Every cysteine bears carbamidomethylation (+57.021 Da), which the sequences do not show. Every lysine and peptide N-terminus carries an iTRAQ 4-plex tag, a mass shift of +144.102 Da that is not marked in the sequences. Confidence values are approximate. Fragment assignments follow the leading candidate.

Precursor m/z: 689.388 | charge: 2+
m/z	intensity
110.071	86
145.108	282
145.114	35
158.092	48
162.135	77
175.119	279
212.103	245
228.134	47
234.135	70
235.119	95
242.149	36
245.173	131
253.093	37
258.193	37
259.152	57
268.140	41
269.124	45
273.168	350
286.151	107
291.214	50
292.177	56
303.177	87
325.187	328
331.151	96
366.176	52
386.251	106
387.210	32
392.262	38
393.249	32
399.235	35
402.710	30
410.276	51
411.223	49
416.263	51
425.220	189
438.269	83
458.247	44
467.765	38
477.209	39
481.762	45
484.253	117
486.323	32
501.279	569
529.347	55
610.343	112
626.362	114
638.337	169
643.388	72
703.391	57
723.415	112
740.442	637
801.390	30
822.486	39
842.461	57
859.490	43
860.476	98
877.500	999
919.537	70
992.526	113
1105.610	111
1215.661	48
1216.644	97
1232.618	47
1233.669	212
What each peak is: 175.119 y1 +R, 303.177 y2 +Q, 416.263 y3 +I, 529.347 y4 +L, 643.388 y5 +N, 740.442 y6 +P, 877.500 y7 +H, 992.526 y8 +D, 1105.610 y9 +L, 273.168 b1 +Q, 386.251 b2 +L, 501.279 b3 +D, 638.337 b4 +H, 425.220 b6(2+) +PN, 481.762 b7(2+) +L, 158.092 y1-17, 286.151 y2-17, 399.235 y3-17, 626.362 y5-17, 723.415 y6-17, 860.476 y7-17, 484.253 b3-17, 245.173 a1, 610.343 a4, 212.103 PN internal, 228.134 NL internal, 235.119 HP internal, 242.149 IQ internal, 253.093 DH internal, 325.187 PNL internal, 366.176 LDH internal, 438.269 PNLI internal, 110.071 imm H, 145.108 whole tag
Proposed peptide: QLDHPNLIQR, probability 0.99
Chemical formula: C57[13C]3H100N19[15N]O17
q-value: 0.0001
Species: Mus musculus
Peptide ends: one end was not made by the enzyme
Order not shown by the fragments: none

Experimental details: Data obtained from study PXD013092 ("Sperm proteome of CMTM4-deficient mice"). Sample origin: Mus musculus. Sample details: material: sperm; itraq mix: Cmtm4 knockout and wild type. Digestion protease: trypsin. The experiment used Q Exactive as its mass spectrometer.